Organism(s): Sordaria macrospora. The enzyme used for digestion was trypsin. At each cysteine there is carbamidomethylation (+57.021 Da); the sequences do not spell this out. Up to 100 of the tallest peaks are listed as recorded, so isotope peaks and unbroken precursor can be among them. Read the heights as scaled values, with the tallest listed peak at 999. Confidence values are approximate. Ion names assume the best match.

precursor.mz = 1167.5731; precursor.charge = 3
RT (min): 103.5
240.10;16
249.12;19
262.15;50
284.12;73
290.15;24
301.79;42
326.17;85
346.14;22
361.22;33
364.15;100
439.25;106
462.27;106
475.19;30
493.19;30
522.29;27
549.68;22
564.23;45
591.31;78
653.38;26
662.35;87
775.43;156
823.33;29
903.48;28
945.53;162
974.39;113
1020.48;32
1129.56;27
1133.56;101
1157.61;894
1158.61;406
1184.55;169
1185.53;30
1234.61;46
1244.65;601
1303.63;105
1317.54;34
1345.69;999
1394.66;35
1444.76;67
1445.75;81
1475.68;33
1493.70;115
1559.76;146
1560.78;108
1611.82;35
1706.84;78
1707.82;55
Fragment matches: 262.15 = y2 +SR, 361.22 = y3 +V, 462.27 = y4 +T, 591.31 = y5 +E, 662.35 = y6 +A, 775.43 = y7 +L, 945.53 = y9 +AV, 1157.61 = y11 +PD, 1244.65 = y12 +S, 1345.69 = y13 +T, 1444.76 = y14 +V, 1559.76 = y15 +D, 1706.84 = y16 +F, 1184.55 = y22++, 439.25 = b4, 653.38 = b6 +LT, 903.48 = b8 +SY, 1133.56 = b10 +TE, 1234.61 = b11 +T, 1394.66 = b12 +C, 1493.70 = b13 +V, 249.12 = internal-TF, 284.12 = internal-PDA, 326.17 = internal-PEV, 346.14 = internal-TFD-H2O, 364.15 = internal-TFD, 493.19 = internal-ETFD, 1560.78 = y15 M+1
Proposed peptide: IPEVLTSYTETCVAETFDVTSPDAVLAETVSR - very strong, 99%
Modifications: only the fixed ones
Chemical formula: C152H242N36O56S
Calculated monoisotopic mass: 3499.6916 Da
Precursor error: +1.7 ppm
Source protein: Uncharacterized protein (SMACR_02761, A0A8S8ZGV8)
Position in protein: 45-76
Species: Sordaria macrospora
Observed mass: 3499.697 Da